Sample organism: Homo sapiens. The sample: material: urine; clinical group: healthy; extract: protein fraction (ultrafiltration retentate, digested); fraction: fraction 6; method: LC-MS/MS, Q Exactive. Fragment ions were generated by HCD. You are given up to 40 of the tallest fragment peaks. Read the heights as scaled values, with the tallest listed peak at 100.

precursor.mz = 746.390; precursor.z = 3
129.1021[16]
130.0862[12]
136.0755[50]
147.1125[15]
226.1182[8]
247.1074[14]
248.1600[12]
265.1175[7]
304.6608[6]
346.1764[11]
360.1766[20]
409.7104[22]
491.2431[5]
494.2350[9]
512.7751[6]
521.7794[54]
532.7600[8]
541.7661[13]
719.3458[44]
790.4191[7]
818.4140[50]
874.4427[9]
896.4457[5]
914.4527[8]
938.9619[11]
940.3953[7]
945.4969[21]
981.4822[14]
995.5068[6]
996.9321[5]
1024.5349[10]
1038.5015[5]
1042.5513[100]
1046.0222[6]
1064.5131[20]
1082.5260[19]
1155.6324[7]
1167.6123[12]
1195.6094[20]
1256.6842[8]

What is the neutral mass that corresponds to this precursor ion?
The calculation (m/z − 1.00728) × 3 returns 2236.148 Da.

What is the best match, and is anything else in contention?
1) [Gln->pyro-Glu]-QPREPQVYTLPPSRDELTK [almost certain, 99%]

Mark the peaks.
1042.55 (y9), 521.78 (y9++), 136.08 (immonium Y), 818.41 (b7), 719.35 (b6), 409.71 (b7++), 945.50 (y8), 1064.51 (b9-H2O), 1195.61 (b10), 360.18 (b6++), 1082.53 (b9), 129.10 (y1-H2O), 147.11 (y1), 247.11 (internal-YT-H2O), 981.48 (b8), 541.77 (b9++), 1167.61 (a10), 248.16 (y2), 130.09 (y1-NH3), 938.96 (b16++), 1024.53 (y9-H2O), 874.44 (b15++), 494.24 (b4), 1256.68 (y11), 532.76 (b9-H2O++), 226.12 (internal-PQ), 1155.63 (y10), 265.12 (internal-YT), 790.42 (a7), 512.78 (y9-H2O++), 995.51 (b17++), 1046.02 (b18++), 491.24 (b8++)

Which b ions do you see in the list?
b4, b6, b7, b8, b9, b10, b15, b16, b17 and b18.

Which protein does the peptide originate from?
Immunoglobulin gamma-1 heavy chain (P0DOX5), residues 344 to 362; it is shared, with other genes numbering 1.

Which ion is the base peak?
That peak, m/z 1042.5513, is y9: the last 9 residues (PPSRDELTK), charge 1+.